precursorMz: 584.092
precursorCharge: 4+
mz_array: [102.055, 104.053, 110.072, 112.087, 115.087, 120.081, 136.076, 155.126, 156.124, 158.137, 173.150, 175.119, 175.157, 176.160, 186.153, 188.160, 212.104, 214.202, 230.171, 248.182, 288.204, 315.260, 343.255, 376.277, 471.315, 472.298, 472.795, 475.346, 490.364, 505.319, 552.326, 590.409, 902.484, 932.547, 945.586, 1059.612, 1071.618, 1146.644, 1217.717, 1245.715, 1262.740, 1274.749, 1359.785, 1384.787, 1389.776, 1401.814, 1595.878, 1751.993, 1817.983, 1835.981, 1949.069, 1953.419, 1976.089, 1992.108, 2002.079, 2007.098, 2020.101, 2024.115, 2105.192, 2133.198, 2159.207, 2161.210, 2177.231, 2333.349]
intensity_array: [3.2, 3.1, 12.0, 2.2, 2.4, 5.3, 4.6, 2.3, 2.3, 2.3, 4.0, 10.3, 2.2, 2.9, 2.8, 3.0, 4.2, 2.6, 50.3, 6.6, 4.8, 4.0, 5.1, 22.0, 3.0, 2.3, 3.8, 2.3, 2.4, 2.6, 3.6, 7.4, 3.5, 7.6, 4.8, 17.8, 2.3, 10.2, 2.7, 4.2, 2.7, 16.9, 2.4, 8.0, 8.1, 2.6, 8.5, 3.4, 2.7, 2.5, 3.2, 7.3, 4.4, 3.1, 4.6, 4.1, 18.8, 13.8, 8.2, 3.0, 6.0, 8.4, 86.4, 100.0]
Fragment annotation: y1 +K(tmt) (376.277); y3 +TL (590.409); y6 +PNM (932.547); y9 +SVR (1274.749); y10 +D (1389.776); b1 +(tmt)-I (343.255); b2 +E (472.298); b4 2+ +K(tmt)D (472.795); b5 +D (1059.612); b6 +S (1146.644); b7 +V (1245.715); b8 +R (1401.814); y7-NH3 (1071.618); b8-NH3 (1384.787); b10-NH3 (1595.878); a1 (315.260); a7 (1217.717); prec (2333.349); imm(E) (102.055); imm(M) (104.053); imm(R-NH3) (112.087); cleaved tag (230.171)
Proposed peptide: (tmt)-IEK(tmt)DDSVRPNMTLK(tmt)
Reliability: 99%
Modified residues: a TMT 6/10/11-plex tag on the N-terminus, a TMT 6/10/11-plex tag on K3 and a TMT 6/10/11-plex tag on K14
Molecular formula: C93[13C]12H180N23[15N]3O30S
Calculated mass: 2332.3393 Da
Bonds covered: 9 of 13
Organism: Homo sapiens
Stretches of unproven order: K3-D4, P9-M11, T12-L13

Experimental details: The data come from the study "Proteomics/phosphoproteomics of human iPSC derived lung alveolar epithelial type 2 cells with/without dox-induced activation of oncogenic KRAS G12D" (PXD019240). Sample species: Homo sapiens. Sample conditions: strain: iPSC line with NKX2-1 GFP and SFTPC tdTomato reporters; material: iPSC-derived alveolar epithelial type 2 cells; genotype: doxycycline-inducible KRAS G12D in AAVS1; extract: whole proteome; tmt mix: doxycycline vs vehicle. The enzyme used for digestion was trypsin. Instrument: Q Exactive HF-X. Multiply charged fragments may be listed at their singly charged m/z, since the data were charge-deconvoluted.